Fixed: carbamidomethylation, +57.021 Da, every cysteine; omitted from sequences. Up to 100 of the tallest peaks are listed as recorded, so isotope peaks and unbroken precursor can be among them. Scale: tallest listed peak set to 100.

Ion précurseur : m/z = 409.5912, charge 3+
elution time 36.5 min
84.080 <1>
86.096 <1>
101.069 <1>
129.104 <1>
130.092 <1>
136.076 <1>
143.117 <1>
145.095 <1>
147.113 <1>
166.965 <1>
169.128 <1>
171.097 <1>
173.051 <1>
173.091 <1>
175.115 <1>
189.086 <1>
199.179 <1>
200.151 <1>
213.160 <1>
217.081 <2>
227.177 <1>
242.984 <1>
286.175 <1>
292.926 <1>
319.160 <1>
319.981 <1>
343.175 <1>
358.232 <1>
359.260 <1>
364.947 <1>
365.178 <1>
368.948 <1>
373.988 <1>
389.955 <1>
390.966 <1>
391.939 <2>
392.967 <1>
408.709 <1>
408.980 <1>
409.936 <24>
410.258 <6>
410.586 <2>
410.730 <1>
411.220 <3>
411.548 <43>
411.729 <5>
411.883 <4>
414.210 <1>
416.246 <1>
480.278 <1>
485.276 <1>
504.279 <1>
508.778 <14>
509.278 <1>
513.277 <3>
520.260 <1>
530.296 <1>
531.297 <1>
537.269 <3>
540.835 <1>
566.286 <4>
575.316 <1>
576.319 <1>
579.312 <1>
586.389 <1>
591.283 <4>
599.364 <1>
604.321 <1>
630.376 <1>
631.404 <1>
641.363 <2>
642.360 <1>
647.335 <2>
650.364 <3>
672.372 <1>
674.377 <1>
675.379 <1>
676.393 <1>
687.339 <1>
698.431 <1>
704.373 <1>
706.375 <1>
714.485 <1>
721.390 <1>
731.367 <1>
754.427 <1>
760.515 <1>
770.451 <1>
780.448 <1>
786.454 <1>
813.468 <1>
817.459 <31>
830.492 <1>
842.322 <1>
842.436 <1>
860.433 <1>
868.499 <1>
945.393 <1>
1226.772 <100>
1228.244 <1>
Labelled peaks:
  147.113 y1
  359.260 y3
  586.389 y5
  714.485 y6
  343.175 b3
  414.210 b4
  513.277 b5
  641.363 b6
  868.499 b8
  540.835 b10^2
  129.104 y1-H2O
  200.151 a2
  84.080 K-NH3 immonium
  86.096 L/I immonium
Call: RADAVKQVLVK
Estimated confidence: good
Other possibilities: n/a
Precursor mass error: +0.9 ppm
Share of listed intensity explained: 4%
Backbone bonds with an ion: 6 of 10
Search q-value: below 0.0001

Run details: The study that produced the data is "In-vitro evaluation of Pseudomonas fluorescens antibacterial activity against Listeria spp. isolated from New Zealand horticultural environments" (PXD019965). The specimen is from Pseudomonas fluorescens. Protease: trypsin. Instrument used: TripleTOF 6600.